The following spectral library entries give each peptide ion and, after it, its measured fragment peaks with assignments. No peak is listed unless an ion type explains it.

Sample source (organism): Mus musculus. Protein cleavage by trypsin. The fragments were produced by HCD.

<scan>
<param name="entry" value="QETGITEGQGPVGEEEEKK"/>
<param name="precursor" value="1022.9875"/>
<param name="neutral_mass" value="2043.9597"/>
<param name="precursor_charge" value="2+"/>
<productMz>147.1129 230.1131 231.0974 240.0982 241.0827 258.1083 275.2076 288.1196 341.1466 342.1305 359.1564 373.2095 386.2364 398.1665 399.1500 401.2052 404.2497 416.1766 501.2662 511.2512 512.2347 529.2621 533.2913 612.3031 613.2816 630.3109 644.3153 662.3323 741.3417 742.3326 758.8561 759.3588 791.3790 799.3499 843.9161 848.3965 885.4229 894.4320 926.4183 944.4351 950.4478 983.4437 984.4285 1013.9818 1014.4774 1044.5206 1083.5225 1101.5393 1179.5764 1212.5797 1229.6010 1269.5967 1286.6207 1397.6392 1415.6613 1498.7205 1499.6948 1516.7139 1629.7792 1686.8214 1787.8679</productMz>
<height>6 5 4 4 3 17 14 5 6 7 8 4 4 9 24 4 7 17 12 8 16 12 9 4 18 4 5 14 9 5 6 10 5 3 8 35 3 20 4 4 5 6 7 45 100 24 4 50 3 6 5 3 49 5 23 4 4 49 5 9 8</height>
<annotation>"y1" "a2" "ET internal" "b2-H2O" "b2-NH3" "b2" "y2" "ETG internal" "b3-H2O" "b3-NH3" "b3" "TGIT internal" "y3-H2O" "b4-H2O" "b4-NH3" "ETGI internal" "y3" "b4" "a5" "b5-H2O" "b5-NH3" "b5" "y4" "b6-H2O" "b6-NH3" "b6" "y5-H2O" "y5" "b7-H2O" "b7-NH3" "y14(2+)" "b7" "y6" "b8-NH3" "y16(2+)" "y7" "y17-H2O(2+)" "y17(2+)" "b9-H2O" "b9" "y18-NH3(2+)" "b10-H2O" "b10-NH3" "parent-H2O(2+)" "parent-NH3(2+)" "y9" "y10-H2O" "y10" "b12-H2O" "y11-NH3" "y11" "y12-NH3" "y12" "y13-H2O" "y13" "y14-H2O" "y14-NH3" "y14" "y15" "y16" "y17"</annotation>
</scan>
Probability: 99%

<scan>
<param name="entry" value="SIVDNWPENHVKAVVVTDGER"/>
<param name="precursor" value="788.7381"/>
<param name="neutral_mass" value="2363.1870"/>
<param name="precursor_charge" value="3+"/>
<productMz>173.1284 175.1188 201.1231 215.1025 300.1909 329.1448 361.1826 512.2341 537.3022 577.2623 676.3257 698.3156 775.3950 816.9254 825.4334 874.4649 918.4755 945.5019 966.9761 975.5020 1024.4957 1033.0105 1073.5989 1082.5426 1172.6642</productMz>
<height>70 20 41 5 6 13 25 5 4 18 14 5 21 9 100 17 26 20 6 19 11 28 24 26 8</height>
<annotation>"a2" "y1" "b2" "VD internal" "b3" "VDN internal" "y3" "b5-NH3" "y10(2+)" "y5" "y6" "b6-NH3" "y7" "y15-NH3(2+)" "y15(2+)" "y8" "y16(2+)" "y9" "y17-NH3(2+)" "y17(2+)" "y18-NH3(2+)" "y18(2+)" "y10" "y19(2+)" "y11"</annotation>
</scan>
Probability: 99%